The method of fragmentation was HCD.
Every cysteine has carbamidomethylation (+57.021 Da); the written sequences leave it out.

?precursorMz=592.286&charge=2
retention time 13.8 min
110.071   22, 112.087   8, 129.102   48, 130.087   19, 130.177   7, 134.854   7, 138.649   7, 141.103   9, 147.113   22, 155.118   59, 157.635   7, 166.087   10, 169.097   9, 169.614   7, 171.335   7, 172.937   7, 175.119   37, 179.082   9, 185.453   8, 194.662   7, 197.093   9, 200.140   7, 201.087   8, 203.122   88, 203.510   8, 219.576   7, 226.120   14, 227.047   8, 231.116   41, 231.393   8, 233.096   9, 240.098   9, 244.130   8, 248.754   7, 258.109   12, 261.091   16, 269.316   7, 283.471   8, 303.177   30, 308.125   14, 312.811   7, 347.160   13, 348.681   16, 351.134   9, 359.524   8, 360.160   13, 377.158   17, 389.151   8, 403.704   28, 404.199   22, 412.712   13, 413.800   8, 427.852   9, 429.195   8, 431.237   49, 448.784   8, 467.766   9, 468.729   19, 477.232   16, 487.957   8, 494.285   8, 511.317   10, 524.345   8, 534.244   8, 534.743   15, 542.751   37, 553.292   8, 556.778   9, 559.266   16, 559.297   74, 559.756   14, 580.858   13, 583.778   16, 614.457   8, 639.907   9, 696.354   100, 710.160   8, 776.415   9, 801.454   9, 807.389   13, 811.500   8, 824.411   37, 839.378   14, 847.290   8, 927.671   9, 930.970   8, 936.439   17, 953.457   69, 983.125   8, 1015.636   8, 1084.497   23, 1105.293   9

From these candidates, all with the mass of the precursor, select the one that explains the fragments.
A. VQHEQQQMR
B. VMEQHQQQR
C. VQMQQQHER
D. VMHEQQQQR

B, which is VMEQHQQQR.

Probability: 99%
Interpreted peaks:
175.12 → y1
303.18 → y2
431.24 → y3
559.30 → y4
696.35 → y5
348.68 → y5(2+)
824.41 → y6
412.71 → y6(2+)
953.46 → y7
477.23 → y7(2+)
1084.50 → y8
542.75 → y8(2+)
231.12 → b2
360.16 → b3
807.39 → y6-17
404.20 → y6-17(2+)
936.44 → y7-17
534.24 → y8-17(2+)
203.12 → a2
583.78 → prec-17(2+)
233.10 → int. ME-28
240.10 → int. EQ-18
258.11 → int. EQ
261.09 → int. ME
389.15 → int. MEQ
110.07 → imm(H)
112.09 → imm(R-17)